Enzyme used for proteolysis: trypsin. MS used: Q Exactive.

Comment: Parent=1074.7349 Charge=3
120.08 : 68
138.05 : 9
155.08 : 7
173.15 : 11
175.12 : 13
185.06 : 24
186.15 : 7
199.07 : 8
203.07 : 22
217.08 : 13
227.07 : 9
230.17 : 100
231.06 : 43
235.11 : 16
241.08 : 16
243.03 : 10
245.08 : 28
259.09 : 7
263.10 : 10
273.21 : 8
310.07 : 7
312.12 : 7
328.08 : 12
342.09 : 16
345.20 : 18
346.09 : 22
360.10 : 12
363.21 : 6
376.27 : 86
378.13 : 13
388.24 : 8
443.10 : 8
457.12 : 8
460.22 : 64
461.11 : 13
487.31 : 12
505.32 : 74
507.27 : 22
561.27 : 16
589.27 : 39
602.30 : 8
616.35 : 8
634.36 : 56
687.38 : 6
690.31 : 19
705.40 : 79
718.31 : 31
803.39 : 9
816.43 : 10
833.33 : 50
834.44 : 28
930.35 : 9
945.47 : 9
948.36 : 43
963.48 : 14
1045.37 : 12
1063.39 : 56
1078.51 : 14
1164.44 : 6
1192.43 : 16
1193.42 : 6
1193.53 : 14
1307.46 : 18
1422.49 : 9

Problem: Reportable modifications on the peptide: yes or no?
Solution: Yes. Modification list: a TMT 6/10/11-plex tag on the N-terminus and a TMT 6/10/11-plex tag on K23.

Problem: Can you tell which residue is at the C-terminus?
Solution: That is lysine (K).

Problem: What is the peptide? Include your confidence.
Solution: [TMT6plex]-DDEEDDDEDDDDDDFDDEEAEEK[TMT6plex]
Confidence in the match: 0.99
Alternatives: n/a

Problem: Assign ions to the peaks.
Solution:
376.27	y1
505.32	y2
634.36	y3
705.40	y4
834.44	y5
963.48	y6
1078.51	y7
1193.53	y8
345.20	b1
460.22	b2
589.27	b3
718.31	b4
833.33	b5
948.36	b6
1063.39	b7
1192.43	b8
1307.46	b9
1422.49	b10
487.31	y2-H2O
616.35	y3-H2O
687.38	y4-H2O
816.43	y5-H2O
945.47	y6-H2O
930.35	b6-H2O
1045.37	b7-H2O
561.27	a3
690.31	a4
1164.44	a8
203.07	int. DD-CO
217.08	int. DE-CO
227.07	int. DE-H2O
231.06	int. DD
235.11	int. DF-CO
241.08	int. EE-H2O
245.08	int. DE
259.09	int. EE
263.10	int. DF
342.09	int. EDD-H2O
346.09	int. DDD
360.10	int. EDD
378.13	int. DDF
461.11	int. DDDD
120.08	immonium F
230.17	tag ion